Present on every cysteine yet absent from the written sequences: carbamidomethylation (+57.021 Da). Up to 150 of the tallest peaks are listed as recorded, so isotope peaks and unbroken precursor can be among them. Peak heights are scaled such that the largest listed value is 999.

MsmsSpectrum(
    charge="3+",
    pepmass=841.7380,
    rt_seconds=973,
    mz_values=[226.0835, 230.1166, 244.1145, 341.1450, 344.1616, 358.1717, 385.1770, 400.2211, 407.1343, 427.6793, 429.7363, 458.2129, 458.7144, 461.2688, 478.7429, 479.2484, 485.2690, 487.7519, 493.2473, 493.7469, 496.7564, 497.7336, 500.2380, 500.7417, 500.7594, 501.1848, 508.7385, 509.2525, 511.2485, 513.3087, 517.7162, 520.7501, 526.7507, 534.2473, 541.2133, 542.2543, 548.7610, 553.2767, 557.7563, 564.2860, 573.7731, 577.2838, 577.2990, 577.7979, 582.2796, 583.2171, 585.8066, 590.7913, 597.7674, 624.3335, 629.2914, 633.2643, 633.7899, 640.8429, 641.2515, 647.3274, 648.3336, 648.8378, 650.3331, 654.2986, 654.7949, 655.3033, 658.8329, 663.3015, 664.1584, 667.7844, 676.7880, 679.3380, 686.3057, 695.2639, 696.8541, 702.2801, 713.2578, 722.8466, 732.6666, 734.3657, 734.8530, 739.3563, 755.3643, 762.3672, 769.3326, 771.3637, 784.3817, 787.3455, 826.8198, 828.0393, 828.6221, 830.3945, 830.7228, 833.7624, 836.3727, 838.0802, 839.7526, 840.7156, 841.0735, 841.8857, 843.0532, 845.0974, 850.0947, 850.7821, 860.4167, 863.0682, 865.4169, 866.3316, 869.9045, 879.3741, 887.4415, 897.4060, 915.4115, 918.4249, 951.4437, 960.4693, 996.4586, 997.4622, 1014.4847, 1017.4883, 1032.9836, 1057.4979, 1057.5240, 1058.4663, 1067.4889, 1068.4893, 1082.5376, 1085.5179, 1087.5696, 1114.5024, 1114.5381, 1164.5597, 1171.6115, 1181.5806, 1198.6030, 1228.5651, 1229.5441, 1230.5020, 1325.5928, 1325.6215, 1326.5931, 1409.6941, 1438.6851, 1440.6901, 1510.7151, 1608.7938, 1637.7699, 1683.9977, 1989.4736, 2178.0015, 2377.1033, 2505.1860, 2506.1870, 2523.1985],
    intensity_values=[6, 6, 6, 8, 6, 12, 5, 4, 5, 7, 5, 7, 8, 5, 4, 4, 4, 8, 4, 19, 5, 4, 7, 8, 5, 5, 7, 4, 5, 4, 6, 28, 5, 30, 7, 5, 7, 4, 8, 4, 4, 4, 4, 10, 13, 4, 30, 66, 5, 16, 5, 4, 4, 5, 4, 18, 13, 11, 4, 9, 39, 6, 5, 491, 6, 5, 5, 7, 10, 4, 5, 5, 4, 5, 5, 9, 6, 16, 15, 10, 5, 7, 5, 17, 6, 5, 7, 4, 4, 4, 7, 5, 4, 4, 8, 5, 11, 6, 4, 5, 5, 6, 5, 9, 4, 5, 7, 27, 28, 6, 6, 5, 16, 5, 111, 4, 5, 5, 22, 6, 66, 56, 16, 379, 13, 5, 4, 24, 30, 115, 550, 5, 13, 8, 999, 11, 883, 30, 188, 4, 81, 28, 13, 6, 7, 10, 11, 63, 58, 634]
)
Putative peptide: GKEENQTQVALPNGGNFDYNSIK (99%)
Modified residues: none; Molecular formula: C108H167N31O39; Monoisotopic mass: 2522.2037 Da; Explained intensity: 52%; Backbone bonds with an ion: 15 of 22; Order not fixed by the main ion series: G1-Q6, N20-I22
Identified fragments: 461.27 y4, 624.33 y5, 739.36 y6, 500.74 y8^2, 1057.50 y9, 1114.50 y10, 557.76 y10^2, 1228.57 y11, 1325.62 y12, 663.30 y12^2, 1438.69 y13, 755.36 y14^2, 1608.79 y15, 686.31 b6, 787.35 b7, 915.41 b8, 458.21 b8^2, 1014.48 b9, 1085.52 b10, 1198.60 b11, 1409.69 b13, 762.37 b15^2, 1637.77 b16, 2377.10 b22, 548.76 y10-H2O^2, 654.30 y12-H2O^2, 654.79 y12-NH3^2, 860.42 y16-NH3^2, 541.21 b5-NH3, 769.33 b7-H2O, 385.18 b7-H2O^2, 897.41 b8-H2O, 996.46 b9-H2O, 1067.49 b10-H2O, 534.25 b10-H2O^2, 1181.58 b11-NH3, 590.79 b11-H2O^2, 1057.52 a10, 2523.20 precursor, 358.17 internal QTQ, 997.46 b9-H2O M+1, 1068.49 b10-H2O M+1

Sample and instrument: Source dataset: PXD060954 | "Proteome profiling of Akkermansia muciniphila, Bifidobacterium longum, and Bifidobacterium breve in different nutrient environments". The sample was sourced from Akkermansia muciniphila ATCC BAA-835. Conditions of this sample: strain: ATCC BAA-835; treatment: monoculture; medium: BHI base medium; material: cell pellet; time: 24 h. Digestion protease: trypsin. Data acquired on timsTOF Pro.